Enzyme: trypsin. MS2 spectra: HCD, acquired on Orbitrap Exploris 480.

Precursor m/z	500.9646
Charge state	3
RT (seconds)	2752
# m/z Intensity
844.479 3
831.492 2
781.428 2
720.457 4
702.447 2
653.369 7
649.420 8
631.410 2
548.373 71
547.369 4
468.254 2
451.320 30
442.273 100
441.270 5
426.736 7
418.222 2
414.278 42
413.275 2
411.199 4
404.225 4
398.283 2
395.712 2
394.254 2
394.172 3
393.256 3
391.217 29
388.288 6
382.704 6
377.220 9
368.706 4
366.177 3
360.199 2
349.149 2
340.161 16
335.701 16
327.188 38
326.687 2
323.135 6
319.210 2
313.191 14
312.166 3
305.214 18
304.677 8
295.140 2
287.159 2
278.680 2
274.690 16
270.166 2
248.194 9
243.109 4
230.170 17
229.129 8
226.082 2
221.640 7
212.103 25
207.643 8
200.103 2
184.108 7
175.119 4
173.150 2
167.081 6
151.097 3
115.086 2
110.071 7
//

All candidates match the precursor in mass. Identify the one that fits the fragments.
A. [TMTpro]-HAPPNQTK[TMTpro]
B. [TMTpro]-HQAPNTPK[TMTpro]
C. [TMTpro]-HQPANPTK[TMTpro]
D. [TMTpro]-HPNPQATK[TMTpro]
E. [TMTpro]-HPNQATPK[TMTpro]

E; [TMTpro]-HPNQATPK[TMTpro]. Looking at matched b and y ions, we get 3 for A, 7 for B, 5 for C, 6 for D and 13 for E.

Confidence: firm, 99%
Assignments: y1 = 451.320, y2 = 548.373, y2^2+ = 274.690, y3 = 649.420, y4 = 720.457, b1 = 442.273, b1^2+ = 221.640, b2^2+ = 270.166, b3 = 653.369, b3^2+ = 327.188, b4 = 781.428, b4^2+ = 391.217, b5^2+ = 426.736, y3-18 = 631.410, y4-18 = 702.447, y5-17 = 831.492, b4-17^2+ = 382.704, b5-17^2+ = 418.222, b6-18^2+ = 468.254, a1 = 414.278, internal PN-28 = 184.108, internal QA = 200.103, internal PN = 212.103, internal NQ = 243.109, internal PNQ = 340.161, internal PNQA = 411.199, imm H = 110.071, whole tag = 305.214